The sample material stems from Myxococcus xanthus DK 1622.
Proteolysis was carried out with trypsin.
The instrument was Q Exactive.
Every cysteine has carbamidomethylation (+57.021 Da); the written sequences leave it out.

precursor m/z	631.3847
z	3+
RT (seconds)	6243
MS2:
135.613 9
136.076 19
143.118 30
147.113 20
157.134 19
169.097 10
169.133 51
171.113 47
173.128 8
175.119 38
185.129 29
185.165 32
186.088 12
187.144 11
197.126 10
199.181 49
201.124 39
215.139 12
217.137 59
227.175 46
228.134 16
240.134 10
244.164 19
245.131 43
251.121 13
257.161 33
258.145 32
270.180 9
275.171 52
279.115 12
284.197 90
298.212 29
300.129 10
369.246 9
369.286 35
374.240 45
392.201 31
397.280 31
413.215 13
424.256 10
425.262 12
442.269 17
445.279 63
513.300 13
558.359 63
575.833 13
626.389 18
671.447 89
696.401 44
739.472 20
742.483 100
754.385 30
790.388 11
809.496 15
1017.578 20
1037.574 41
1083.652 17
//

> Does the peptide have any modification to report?
No modifications to list.

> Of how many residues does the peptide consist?
20 residues in total.

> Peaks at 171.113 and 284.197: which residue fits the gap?
The gap amounts to 113.084; the matching residue is leucine or isoleucine (L/I) at residue mass 113.084.

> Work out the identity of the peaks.
y1+ +K = 147.113; y2+ +Q = 275.171; y3+ +V = 374.240; y4+ +A = 445.279; y5+ +L = 558.359; y6+ +L = 671.447; y7+ +A = 742.483; y11+ = 1083.652; b2+ +IG = 171.113; b3+ +L = 284.197; b4+ +I = 397.280; b8+ = 696.401; b9+ +I = 809.496; b12+ +GGN = 1037.574; y2-H2O+ = 257.161; y2-NH3+ = 258.145; a2+ = 143.118; a4+ = 369.286; int LA-CO = 157.134; int LA = 185.129; int GQ = 186.088; int LI-CO = 199.181; int LI = 227.175; int NL = 228.134; int LAL = 298.212; int GGGQ = 300.129

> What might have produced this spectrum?
IGLIGGGQIGGNLALLAVQK [confident, 99%]

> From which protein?
Malate dehydrogenase (mdh, Q6ZZC6), residues 9 to 28.